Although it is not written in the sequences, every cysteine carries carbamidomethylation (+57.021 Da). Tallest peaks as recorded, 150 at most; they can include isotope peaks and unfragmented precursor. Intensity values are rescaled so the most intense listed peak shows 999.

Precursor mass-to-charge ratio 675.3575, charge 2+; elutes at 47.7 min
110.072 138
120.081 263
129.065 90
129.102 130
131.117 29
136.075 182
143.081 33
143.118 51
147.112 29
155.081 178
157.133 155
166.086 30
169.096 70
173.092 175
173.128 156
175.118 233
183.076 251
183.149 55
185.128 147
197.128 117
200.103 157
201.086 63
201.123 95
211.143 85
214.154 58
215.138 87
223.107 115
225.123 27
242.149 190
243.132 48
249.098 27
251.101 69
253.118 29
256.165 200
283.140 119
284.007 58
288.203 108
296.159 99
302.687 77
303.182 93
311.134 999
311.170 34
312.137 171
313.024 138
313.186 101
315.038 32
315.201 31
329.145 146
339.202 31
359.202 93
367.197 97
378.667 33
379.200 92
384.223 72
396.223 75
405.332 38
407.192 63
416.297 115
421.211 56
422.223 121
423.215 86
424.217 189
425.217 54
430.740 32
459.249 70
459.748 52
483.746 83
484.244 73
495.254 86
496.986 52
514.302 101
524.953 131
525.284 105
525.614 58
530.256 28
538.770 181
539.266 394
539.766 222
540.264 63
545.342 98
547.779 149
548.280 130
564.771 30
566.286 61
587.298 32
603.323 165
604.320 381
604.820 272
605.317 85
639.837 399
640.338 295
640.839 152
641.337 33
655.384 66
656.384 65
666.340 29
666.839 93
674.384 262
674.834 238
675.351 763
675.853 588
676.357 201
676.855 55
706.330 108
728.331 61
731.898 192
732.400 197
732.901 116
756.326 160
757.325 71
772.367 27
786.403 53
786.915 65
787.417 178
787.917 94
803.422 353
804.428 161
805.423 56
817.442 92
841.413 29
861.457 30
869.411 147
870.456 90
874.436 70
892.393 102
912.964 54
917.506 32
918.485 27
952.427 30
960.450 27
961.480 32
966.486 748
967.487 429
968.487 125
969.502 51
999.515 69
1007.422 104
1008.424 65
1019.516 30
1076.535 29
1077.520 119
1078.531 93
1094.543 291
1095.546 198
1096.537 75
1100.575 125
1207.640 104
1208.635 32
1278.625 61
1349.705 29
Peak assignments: 175.118 (y1); 288.203 (y2); 416.297 (y3); 545.342 (y4); 803.422 (y6); 966.486 (y7); 483.746 (y7^2+); 1094.543 (y8); 547.779 (y8^2+); 604.320 (y9^2+); 639.837 (y10^2+); 143.081 (b2); 256.165 (b3); 384.223 (b4); 786.403 (y6-17); 1076.535 (y8-18); 1077.520 (y8-17); 538.770 (y8-18^2+); 539.266 (y8-17^2+); 367.197 (b4-17); 530.256 (b5-17); 666.839 (p-17^2+); 675.351 (p^2+); 1349.705 (p); 313.186 (int. ALQ); 136.075 (imm Y); 484.244 (y7^2+ 13C); 539.766 (y8-17^2+ 13C); 540.264 (y8-17^2+ 13C2); 548.280 (y8^2+ 13C); 604.820 (y9^2+ 13C); 605.317 (y9^2+ 13C2); 640.338 (y10^2+ 13C); 640.839 (y10^2+ 13C2); 641.337 (y10^2+ 13C3); 675.853 (p^2+ 13C); 676.357 (p^2+ 13C2); 676.855 (p^2+ 13C3); 804.428 (y6 13C); 967.487 (y7 13C); 968.487 (y7 13C2); 1078.531 (y8-17 13C); 1095.546 (y8 13C)
Hits:
1. AALQYEEEKIR (0.99)
Mods: none | Calculated monoisotopic mass: 1348.6987 Da | Precursor mass error: +1.3 ppm | Backbone bonds with an ion: 9 of 10 | From protein: DISP complex protein LRCH3 (LRCH3, Q96II8) | Residues: 486-496 | Taxon: Homo sapiens | Neutral mass: 1348.700 Da

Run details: Derived from Homo sapiens. Precursors were fragmented using HCD.